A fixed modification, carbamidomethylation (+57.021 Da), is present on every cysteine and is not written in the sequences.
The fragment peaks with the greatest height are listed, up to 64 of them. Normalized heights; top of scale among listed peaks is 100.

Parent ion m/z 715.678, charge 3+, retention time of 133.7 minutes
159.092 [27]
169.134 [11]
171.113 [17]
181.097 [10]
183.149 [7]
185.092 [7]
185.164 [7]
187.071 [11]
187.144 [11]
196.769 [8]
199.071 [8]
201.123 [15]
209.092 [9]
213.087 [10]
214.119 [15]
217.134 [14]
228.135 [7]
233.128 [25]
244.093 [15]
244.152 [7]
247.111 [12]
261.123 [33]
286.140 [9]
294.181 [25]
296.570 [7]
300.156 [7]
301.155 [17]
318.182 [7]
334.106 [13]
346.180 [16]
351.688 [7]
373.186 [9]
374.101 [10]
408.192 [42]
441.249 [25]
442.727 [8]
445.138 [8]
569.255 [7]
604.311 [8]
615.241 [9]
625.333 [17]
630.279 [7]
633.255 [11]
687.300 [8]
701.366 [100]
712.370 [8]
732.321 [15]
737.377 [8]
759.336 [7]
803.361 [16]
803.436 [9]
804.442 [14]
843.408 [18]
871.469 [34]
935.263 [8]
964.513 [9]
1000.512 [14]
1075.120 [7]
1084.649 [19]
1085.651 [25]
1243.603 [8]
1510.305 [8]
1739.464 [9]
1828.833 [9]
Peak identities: 171.113 is b2; 286.140 is internal-DAV; 294.181 is y2; 300.156 is b3; 334.106 is internal-M(ox)DA; 408.192 is internal-PYF; 441.249 is y3; 569.255 is b6-CH4SO; 604.311 is y4; 615.241 is b6-H2O; 633.255 is b6; 701.366 is y5; 732.321 is b7; 803.361 is b8; 871.469 is y7; 1000.512 is y8; 1243.603 is y10; 1828.833 is y16-NH3
Likeliest peptide: GLEM(ox)DAVAVNEEGIPYFFK - secure
PTMs: oxidation on M4
Elemental formula: C98H145N21O31S
Bonds covered: 12 of 18
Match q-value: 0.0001
Residues whose order the peaks leave open: G1-L2, M4-A6, N10-E11, G13-I14, F18-K19

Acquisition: The sample under study is from Dicentrarchus labrax. European seabass juveniles were fed plant-based diets with four dietary methionine levels (0.77%, 1%, 1.36% and 1.66% w/w; 1% is the reference diet) for 85 days in triplicate tanks. Liver proteomes of three fish per tank (nine per diet) were compared by label-free shotgun proteomics to assess the hepatic response to methionine supplementation. Digestion of the proteins employed trypsin. Acquisition was done on Q Exactive.